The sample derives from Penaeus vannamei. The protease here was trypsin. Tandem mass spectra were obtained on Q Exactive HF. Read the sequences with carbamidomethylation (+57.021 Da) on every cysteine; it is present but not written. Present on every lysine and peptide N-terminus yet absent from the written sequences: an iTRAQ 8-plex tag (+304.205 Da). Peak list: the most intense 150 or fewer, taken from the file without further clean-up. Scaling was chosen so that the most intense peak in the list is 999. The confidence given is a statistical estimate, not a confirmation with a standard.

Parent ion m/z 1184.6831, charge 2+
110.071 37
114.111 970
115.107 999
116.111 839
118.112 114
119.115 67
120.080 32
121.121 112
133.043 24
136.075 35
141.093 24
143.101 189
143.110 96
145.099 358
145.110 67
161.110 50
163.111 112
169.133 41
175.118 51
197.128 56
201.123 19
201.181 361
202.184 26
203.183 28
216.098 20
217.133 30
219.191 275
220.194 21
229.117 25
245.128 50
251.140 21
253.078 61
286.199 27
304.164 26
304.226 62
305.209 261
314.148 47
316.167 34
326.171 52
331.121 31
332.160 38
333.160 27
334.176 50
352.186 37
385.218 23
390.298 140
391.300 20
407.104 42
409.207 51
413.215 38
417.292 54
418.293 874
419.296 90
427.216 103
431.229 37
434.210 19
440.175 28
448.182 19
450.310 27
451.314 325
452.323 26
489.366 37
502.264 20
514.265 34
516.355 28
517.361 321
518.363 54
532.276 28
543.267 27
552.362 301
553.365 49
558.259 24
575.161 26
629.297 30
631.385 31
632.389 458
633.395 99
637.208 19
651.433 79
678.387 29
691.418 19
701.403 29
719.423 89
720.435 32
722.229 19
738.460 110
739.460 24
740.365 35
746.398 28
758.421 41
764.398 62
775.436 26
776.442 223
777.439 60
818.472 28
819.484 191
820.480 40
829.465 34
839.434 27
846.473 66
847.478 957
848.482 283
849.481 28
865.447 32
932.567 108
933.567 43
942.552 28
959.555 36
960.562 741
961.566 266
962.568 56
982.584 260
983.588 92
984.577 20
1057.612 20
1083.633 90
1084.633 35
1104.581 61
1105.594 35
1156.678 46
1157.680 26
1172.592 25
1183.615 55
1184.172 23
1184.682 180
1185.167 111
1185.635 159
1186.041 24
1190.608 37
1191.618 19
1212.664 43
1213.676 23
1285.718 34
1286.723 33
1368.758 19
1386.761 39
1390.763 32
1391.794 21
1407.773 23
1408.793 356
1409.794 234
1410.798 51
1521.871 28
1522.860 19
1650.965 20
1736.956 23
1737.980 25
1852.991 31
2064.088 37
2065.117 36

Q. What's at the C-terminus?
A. Lysine, symbol K.

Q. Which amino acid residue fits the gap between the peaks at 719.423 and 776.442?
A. Observed 57.019, residue mass 57.021, matched to glycine (G).

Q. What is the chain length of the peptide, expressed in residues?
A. Residue count: 17.

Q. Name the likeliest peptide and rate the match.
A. IVDSGAIPVETPFSVTK
ID confidence: 99%
Runners-up: nothing close

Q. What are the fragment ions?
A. [(114.11, "reporter"), (115.11, "reporter"), (116.11, "reporter"), (118.11, "reporter"), (119.12, "reporter"), (121.12, "reporter"), (169.13, "int(PV-CO)"), (197.13, "int(PV)"), (201.12, "int(VT)"), (216.10, "int(SGA)"), (217.13, "int(PF-CO)"), (229.12, "int(VE)"), (245.13, "int(PF)"), (305.21, "whole tag"), (314.15, "int(PFS-H2O)"), (326.17, "int(PVE)"), (331.12, "int(DSGA)"), (332.16, "int(PFS)"), (334.18, "int(FSV)"), (390.30, "a1+"), (391.30, "a1+ isotope"), (418.29, "b1+"), (419.30, "b1+ isotope"), (427.22, "int(PVET)"), (431.23, "int(PFSV)"), (451.31, "y1+"), (489.37, "a2+"), (517.36, "b2+"), (518.36, "b2+ isotope"), (532.28, "int(PFSVT)"), (552.36, "y2+"), (553.37, "y2+ isotope"), (632.39, "b3+"), (633.40, "b3+ isotope"), (651.43, "y3+"), (701.40, "b4-H2O+"), (719.42, "b4+"), (738.46, "y4+"), (739.46, "y4+ isotope"), (758.42, "b5-H2O+"), (776.44, "b5+"), (777.44, "b5+ isotope"), (819.48, "a6+"), (820.48, "a6+ isotope"), (829.47, "b6-H2O+"), (847.48, "b6+"), (848.48, "b6+ isotope"), (849.48, "b6+ 2nd isotope"), (932.57, "a7+"), (933.57, "a7+ isotope"), (942.55, "b7-H2O+"), (960.56, "b7+"), (961.57, "b7+ isotope"), (962.57, "b7+ 2nd isotope"), (982.58, "y6+"), (983.59, "y6+ isotope"), (1057.61, "b8+"), (1083.63, "y7+"), (1084.63, "y7+ isotope"), (1156.68, "b9+"), (1157.68, "b9+ isotope"), (1184.68, "precursor++"), (1212.66, "y8+"), (1213.68, "y8+ isotope"), (1285.72, "b10+"), (1286.72, "b10+ isotope"), (1368.76, "b11-H2O+"), (1386.76, "b11+"), (1390.76, "y10-H2O+"), (1408.79, "y10+"), (1409.79, "y10+ isotope"), (1410.80, "y10+ 2nd isotope"), (1521.87, "y11+"), (1736.96, "y14+")]

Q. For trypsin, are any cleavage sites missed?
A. No, none.